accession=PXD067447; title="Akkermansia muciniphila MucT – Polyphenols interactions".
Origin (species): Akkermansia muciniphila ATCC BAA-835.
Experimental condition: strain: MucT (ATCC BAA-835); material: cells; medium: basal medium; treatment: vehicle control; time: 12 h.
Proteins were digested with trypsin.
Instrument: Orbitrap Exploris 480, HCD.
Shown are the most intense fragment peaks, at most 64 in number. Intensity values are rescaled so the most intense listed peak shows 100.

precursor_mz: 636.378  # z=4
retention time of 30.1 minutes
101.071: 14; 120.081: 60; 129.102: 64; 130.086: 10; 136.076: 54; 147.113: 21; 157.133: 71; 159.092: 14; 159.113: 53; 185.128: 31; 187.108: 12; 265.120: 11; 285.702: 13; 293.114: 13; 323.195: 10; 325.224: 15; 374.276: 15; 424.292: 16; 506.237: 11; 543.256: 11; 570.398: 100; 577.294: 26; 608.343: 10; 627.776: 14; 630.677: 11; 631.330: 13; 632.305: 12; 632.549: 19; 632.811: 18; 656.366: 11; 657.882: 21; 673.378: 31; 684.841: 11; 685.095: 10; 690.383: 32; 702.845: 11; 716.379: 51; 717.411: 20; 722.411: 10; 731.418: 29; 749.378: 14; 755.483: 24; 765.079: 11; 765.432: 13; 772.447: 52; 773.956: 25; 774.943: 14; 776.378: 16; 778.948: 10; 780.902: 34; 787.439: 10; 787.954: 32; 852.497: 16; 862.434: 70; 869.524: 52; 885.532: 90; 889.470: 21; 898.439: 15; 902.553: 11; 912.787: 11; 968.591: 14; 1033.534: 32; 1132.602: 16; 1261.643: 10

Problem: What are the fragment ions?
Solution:
y1 +K 147.11
y3 +KV 374.28
y5 +PV 570.40
y5^2 285.70
y7 +GQ 755.48
y8 +N 869.52
y9 +V 968.59
y14^2 765.43
b6 673.38
b7 +V 772.45
b8 +I 885.53
b11^2 +KDS 608.34
b12^2 +V 657.88
b13^2 +F 731.42
b14^2 +L 787.95
y1-17 130.09
y8-17 852.50
b13-18^2 722.41
b14-18^2 778.95
a2 129.10
int. SV-28 159.11
int. SV 187.11
int. PVK 325.22
int. PVKV 424.29
immonium Q 101.07
immonium F 120.08

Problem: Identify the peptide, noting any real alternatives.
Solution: VGFRNVVIKDSVFLVNGQPVKVK
Probability: 0.99
Runners-up: none

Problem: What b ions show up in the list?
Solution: b6, b7, b8, b11, b12, b13 and b14.